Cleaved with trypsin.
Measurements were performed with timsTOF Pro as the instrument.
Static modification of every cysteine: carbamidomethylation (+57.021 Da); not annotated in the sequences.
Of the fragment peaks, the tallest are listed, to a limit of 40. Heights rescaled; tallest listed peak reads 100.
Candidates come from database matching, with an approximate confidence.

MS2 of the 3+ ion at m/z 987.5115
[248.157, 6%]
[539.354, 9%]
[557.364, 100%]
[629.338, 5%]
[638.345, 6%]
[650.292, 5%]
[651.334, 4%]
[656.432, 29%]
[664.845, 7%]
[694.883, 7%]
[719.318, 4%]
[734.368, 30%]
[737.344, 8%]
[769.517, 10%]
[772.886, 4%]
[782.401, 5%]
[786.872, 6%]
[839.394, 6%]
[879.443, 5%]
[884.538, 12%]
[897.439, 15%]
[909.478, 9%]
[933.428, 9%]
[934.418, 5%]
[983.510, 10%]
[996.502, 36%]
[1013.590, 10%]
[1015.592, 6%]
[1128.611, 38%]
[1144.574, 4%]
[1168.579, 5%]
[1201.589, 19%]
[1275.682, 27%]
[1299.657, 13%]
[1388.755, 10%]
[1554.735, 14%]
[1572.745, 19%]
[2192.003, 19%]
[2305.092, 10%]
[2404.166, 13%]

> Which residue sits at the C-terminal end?
Lysine, written K.

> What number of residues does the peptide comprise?
It contains 26 residues.

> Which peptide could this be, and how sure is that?
1. DKYLDVYVFGVGSEIFDEDIVPLVTK	99%

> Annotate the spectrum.
ion	m/z
y2	248.157
y5	557.364
y6	656.432
y7	769.517
y8	884.538
y9	1013.590
y10	1128.611
y11	1275.682
y11^2	638.345
y12	1388.755
y12^2	694.883
y17^2	909.478
b6	734.368
b7	897.439
b8	996.502
b11	1299.657
b14	1572.745
b14^2	786.872
b19	2192.003
b20	2305.092
b21	2404.166
y5-H2O	539.354
y11-H2O^2	629.338
b14-H2O	1554.735

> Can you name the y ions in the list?
y2, y5, y6, y7, y8, y9, y10, y11, y12 and y17.

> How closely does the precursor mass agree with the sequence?
By calculation the m/z is 987.5108, which means an error of +0.7 ppm.